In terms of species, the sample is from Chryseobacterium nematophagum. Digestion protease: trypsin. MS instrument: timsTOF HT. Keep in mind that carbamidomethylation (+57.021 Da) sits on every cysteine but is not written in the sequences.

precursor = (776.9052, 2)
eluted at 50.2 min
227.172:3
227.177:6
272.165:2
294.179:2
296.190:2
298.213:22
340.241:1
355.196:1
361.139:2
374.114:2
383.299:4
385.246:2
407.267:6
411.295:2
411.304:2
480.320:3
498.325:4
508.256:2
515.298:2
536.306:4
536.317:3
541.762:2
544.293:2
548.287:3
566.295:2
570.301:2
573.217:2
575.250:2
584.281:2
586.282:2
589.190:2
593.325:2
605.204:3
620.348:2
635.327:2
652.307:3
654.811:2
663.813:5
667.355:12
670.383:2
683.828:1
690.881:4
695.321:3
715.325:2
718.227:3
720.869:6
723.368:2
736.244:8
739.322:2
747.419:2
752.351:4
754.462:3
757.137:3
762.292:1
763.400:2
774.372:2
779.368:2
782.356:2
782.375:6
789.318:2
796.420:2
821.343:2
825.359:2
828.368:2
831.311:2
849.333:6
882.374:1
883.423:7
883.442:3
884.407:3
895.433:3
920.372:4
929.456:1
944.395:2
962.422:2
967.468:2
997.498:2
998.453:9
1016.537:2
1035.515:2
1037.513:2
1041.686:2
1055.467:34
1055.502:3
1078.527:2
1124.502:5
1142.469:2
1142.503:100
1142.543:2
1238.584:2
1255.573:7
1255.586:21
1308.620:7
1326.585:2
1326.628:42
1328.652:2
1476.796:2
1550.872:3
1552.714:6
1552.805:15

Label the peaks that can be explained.
294.179	y2+ +FK
407.267	y3+ +I
536.306	y4+ +E
667.355	y5+ +M
782.375	y6+ +D
883.423	y7+ +T
998.453	y8+ +D
1055.467	y9+ +G
1142.503	y10+ +S
1255.586	y11+ +I
1326.628	y12+ +A
663.813	y12++
227.177	b2+ +II
298.213	b3+ +A
411.295	b4+ +I
498.325	b5+ +S
670.383	b7+ +GD
1124.502	y10-H2O+
1238.584	y11-NH3+
1308.620	y12-H2O+
654.811	y12-H2O++
480.320	b5-H2O+
383.299	a4+
385.246	internal IAIS

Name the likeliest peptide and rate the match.
IIAISGDTDMEIFK (prob. 99%)

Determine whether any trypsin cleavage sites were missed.
None present.

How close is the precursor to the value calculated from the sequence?
Calculated m/z: 776.9000; error: +6.7 ppm.

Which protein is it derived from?
Alkyl hydroperoxide reductase (D1632_09665, A0A3M7LCQ6), residues 380 to 393 (shared; other genes: 1).